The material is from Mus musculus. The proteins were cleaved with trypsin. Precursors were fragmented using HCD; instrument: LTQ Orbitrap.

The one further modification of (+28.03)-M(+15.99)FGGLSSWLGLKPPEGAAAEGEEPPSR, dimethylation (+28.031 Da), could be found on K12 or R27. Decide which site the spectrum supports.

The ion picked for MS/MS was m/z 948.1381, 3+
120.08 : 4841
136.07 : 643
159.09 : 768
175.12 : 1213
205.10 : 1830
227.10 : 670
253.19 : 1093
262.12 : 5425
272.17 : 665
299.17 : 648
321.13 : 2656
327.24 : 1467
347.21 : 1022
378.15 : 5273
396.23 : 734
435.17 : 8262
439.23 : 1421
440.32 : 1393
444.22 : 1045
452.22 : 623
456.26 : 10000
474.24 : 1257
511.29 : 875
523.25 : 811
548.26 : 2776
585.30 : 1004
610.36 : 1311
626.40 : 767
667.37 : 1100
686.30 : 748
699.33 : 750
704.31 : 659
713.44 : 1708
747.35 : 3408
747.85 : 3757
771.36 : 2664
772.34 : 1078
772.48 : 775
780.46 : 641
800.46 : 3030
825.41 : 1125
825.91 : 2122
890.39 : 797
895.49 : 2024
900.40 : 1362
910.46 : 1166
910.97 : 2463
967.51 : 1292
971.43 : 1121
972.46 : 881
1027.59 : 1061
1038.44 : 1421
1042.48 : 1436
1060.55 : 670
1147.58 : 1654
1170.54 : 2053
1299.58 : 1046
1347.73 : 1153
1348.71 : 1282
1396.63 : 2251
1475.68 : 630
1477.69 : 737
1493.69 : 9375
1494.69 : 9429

Ion evidence (y4 at 456.26, y15(2+) at 747.35 and y15 at 1493.69) fits K12, not R27. So it is K12: (+28.03)-M(+15.99)FGGLSSWLGLK(+28.03)PPEGAAAEGEEPPSR.

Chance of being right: 0.90
Assigned peaks: 456.26 = y4, 1494.69 = y15 iso1, 1493.69 = y15, 262.12 = internal FGG, 120.08 = imm F, 747.85 = y15(2+) iso1, 747.35 = y15(2+), 548.26 = y11-H2O(2+), 771.36 = y7, 1396.63 = y14, 825.91 = y16(2+) iso1, 1170.54 = y12, 327.24 = internal GLK(+28.03), 1042.48 = y10, 439.23 = y4-NH3, 440.32 = internal LGLK(+28.03), 900.40 = y8, 175.12 = y1, 910.46 = y18(2+), 825.41 = y16(2+), 971.43 = y9, 1299.58 = y13, 444.22 = internal SWLG, 585.30 = y5, 523.25 = internal PPEGAA, 159.09 = imm W, 1475.68 = y15-H2O, 452.22 = internal PPEGA